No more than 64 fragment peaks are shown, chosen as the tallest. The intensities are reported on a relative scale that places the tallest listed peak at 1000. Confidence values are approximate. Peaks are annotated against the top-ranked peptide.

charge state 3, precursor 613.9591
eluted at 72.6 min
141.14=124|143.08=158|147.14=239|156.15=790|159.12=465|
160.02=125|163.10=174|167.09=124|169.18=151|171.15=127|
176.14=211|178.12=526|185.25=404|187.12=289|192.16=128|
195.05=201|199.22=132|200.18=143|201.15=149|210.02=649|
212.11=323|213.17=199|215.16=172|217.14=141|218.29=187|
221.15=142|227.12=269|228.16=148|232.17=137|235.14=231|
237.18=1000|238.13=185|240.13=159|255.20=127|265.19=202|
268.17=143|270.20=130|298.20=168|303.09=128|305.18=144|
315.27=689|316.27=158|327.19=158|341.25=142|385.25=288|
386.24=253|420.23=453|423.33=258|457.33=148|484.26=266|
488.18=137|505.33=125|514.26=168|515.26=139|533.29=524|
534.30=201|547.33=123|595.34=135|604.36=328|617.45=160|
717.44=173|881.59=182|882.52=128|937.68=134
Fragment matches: 147.14: y1, 200.18: y2-H2O, 201.15: y2-NH3, 218.29: y2, 305.18: b2, 315.27: y3, 420.23: b3, 457.33: y5, 533.29: b4, 534.30: b4 iso1, 604.36: b5, 617.45: y6, 717.44: b6, 881.59: y8, 882.52: y8 iso1
Assignment: [Carbamidomethyl]-SC[Carbamidomethyl]DLALLETYC[Carbamidomethyl]AAPAK - 75%; or another sequence or form - 25%
Neutral mass: 1838.855 Da

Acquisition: The digestion used trypsin. The method of fragmentation was HCD. Fragments were measured at unit resolution, so match them within 0.5 m/z.